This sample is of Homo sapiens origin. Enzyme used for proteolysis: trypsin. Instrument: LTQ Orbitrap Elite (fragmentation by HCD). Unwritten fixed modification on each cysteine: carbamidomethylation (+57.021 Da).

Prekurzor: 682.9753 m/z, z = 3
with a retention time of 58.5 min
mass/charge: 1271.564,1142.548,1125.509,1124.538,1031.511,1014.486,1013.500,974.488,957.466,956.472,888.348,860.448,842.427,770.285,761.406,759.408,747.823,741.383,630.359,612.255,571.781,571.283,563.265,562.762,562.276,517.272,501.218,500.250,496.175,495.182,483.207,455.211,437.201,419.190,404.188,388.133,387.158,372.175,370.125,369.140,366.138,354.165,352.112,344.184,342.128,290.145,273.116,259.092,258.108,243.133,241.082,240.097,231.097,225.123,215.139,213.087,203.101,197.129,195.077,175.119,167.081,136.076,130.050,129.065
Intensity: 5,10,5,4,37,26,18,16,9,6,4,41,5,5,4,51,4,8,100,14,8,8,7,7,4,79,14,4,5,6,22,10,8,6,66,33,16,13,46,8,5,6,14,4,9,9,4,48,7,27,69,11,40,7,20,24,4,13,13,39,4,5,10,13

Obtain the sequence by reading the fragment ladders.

From precursor m/z 682.9753 and charge 3+, the neutral mass comes to 2045.904 Da.

y ladder (C-terminus first), start = water + proton (19.018):
y1 175.119: +156.101 = R
y2 290.145: +115.026 = D
y3 404.188: +114.043 = N
y4 517.272: +113.084 = L/I
y5 630.359: +113.087 = L/I
y7 860.448: +230.089 = a gap that could be E + T, or M + V
y8 974.488: +114.040 = N
y9 1031.511: +57.023 = G
Step from the final y ion to the whole peptide (MH+): 1015.40 = a gap of unknown composition

Reading the b ions from the N-terminus, with a proton (1.007) as the start:
b2 259.092: +258.085 = tentatively E + E
b3 388.133: +129.041 = E
b4 501.218: +113.085 = L/I
b(n) 888.348: +387.130 = a gap of unknown composition

From b 888.348, y 1031.511 and the neutral mass: 128.06 = Q

What the steps support is [gap 258.085]EL[gap 387.130]QGN[gap 230.089]LLNDR; they leave the rest open. L stands for leucine or isoleucine, which have the same mass.

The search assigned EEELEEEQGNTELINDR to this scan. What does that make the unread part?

EE accounts for the 258.085 gap (calc. 258.085).
EEE accounts for the 387.130 gap (calc. 387.128).
TE accounts for the 230.089 gap (calc. 230.090).
Calculated mass 2045.903 Da; observed 2045.904 Da.

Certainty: 99%
Fragment ions:
mz,ion
630.359,y5
517.272,y4
241.082,b2-H2O
404.188,y3
259.092,b2
370.125,b3-H2O
860.448,y7
231.097,a2
175.119,y1
1031.511,y9
388.133,b3
243.133,int EL
1014.486,y9-NH3
483.207,b4-H2O
215.139,int EL-CO
1013.500,y9-H2O
974.488,y8
387.158,y3-NH3
501.218,b4
612.255,b5-H2O
372.175,int EEL
240.097,int EQ-H2O
1142.548,y10-NH3
957.466,y8-NH3
290.145,y2
571.781,y10-H2O^2+i
741.383,y6-H2O
571.283,y10-H2O^2
258.108,int EQ
225.123,int EL-H2O
354.165,int EEL-H2O
956.472,y8-H2O
273.116,y2-NH3
888.348,b7
500.250,y4-NH3
344.184,int TEL